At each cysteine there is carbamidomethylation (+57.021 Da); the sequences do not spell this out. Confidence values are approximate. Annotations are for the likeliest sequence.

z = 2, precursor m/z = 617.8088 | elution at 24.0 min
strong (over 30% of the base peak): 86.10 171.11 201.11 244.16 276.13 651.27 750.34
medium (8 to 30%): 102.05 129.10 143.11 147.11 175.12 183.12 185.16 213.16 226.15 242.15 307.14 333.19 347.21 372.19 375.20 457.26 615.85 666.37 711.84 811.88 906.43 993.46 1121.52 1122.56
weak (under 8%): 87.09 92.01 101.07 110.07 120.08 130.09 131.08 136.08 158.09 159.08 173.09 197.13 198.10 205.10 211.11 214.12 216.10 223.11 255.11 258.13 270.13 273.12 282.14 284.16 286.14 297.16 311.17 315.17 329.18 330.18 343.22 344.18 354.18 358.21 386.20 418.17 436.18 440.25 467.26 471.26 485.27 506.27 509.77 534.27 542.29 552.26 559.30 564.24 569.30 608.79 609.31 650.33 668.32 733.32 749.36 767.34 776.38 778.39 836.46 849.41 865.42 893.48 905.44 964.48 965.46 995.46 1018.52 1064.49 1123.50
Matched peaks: {"147.11": "y1", "307.14": "y2", "436.18": "y3", "564.24": "y4", "651.27": "y5", "750.34": "y6", "849.41": "y7", "906.43": "y8", "993.46": "y9", "1064.49": "y10", "1121.52": "y11", "171.11": "b2", "242.15": "b3", "329.18": "b4", "386.20": "b5", "485.27": "b6", "129.10": "y1-18", "130.09": "y1-17", "418.17": "y3-18", "733.32": "y6-17", "552.26": "y11-18^2+", "311.17": "b4-18", "467.26": "b6-18", "358.21": "a5", "608.79": "prec-18^2+", "273.12": "internal GASG", "297.16": "internal VSQ-18", "315.17": "internal VSQ", "86.10": "immonium L/I", "101.07": "immonium Q", "102.05": "immonium E"}
Proposed peptide: IGASGVVSQECK 99%
Modifications: only the fixed ones; Molecular formula: C50H87N15O19S; Calculated mass: 1233.6023 Da; Intensity explained: 44%; Bonds covered: 11 of 11

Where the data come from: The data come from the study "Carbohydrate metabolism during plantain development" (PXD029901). The material is from Musa AAB Group. The sample: material: fruit pulp; extract: phenol extraction, ammonium acetate precipitation, tryptic digest. Protease for the digest: trypsin. The data come from Q Exactive.